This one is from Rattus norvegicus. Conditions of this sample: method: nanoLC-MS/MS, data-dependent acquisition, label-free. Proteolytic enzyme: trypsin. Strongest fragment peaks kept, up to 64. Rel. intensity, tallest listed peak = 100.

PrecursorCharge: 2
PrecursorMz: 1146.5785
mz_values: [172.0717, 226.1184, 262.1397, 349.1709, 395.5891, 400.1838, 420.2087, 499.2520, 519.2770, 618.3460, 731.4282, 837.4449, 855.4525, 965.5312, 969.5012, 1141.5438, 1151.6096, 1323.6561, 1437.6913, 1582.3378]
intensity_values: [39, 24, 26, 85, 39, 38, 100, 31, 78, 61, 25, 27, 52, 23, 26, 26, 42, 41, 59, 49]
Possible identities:
  GNLDVDKLNGDWFSIVVASDK: secure
Theoretical neutral mass: 2291.1434 Da; Intensity explained: 87%; Bonds covered: 13 of 20; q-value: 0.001; Residues whose order the peaks leave open: G1-N2, L3-D4, D6-L8, G10-D11, F13-S14, D20-K21
Explained peaks:
- 262.1397: y(2)
- 349.1709: y(3)
- 420.2087: y(4)
- 519.2770: y(5)
- 618.3460: y(6)
- 731.4282: y(7)
- 965.5312: y(9)
- 1151.6096: y(10)
- 1323.6561: y(12)
- 1437.6913: y(13)
- 172.0717: b(2)
- 400.1838: b(4)
- 499.2520: b(5)
- 855.4525: b(8)
- 969.5012: b(9)
- 1141.5438: b(11)
- 837.4449: b(8)-H2O